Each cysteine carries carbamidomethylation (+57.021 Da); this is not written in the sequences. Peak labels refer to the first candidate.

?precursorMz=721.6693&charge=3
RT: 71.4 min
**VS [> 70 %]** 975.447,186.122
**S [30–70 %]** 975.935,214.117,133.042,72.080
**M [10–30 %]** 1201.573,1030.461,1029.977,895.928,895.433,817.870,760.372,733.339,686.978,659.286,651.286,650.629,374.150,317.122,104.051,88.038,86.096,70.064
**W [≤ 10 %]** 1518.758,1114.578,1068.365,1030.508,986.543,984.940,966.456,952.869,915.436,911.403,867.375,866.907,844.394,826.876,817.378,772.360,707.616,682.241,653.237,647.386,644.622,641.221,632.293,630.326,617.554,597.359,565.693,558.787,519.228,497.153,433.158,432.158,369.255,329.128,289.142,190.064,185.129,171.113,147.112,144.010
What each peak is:
| m/z | ion |
|---|---|
| 186.122 | a2 |
| 975.447 | y18++ |
| 214.117 | b2 |
| 72.080 | immonium V |
| 133.042 | immonium C(cam) |
| 659.286 | y5 |
| 374.150 | b3 |
| 86.096 | immonium L/I |
| 88.038 | immonium D |
| 650.629 | y18+++ |
| 104.051 | immonium M |
| 1201.573 | y11 |
| 895.433 | y17++ |
| 185.129 | internal AL |
| 966.456 | y18-H2O++ |
| 171.113 | internal VA |
| 866.907 | y16++ |
| 772.360 | y6 |
| 817.378 | y15++ |
| 147.112 | y1 |
| 1114.578 | y10 |
| 1518.758 | y14 |
First choice: NVCGVDSMVSTVAALHMEDK, 0.99
Modifications: only the fixed ones
Formula: C88H147N25O32S3
Monoisotopic mass: 2161.9806 Da
Matched intensity: 52%
Cleavages seen: 10 of 19
Source protein: Cysteine proteinase 15A (L484_019413, W9S1N3)

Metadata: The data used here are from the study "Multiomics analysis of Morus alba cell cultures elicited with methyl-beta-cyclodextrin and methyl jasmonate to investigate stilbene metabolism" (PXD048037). The origin of the sample is Morus alba. Conditions of this sample: material: suspension culture cells; extract: total protein, phenol extraction, tryptic digest; time: 24 h. The digestion used trypsin. The spectra come from 6550 iFunnel Q-TOF LC/MS, and fragmentation was by CID.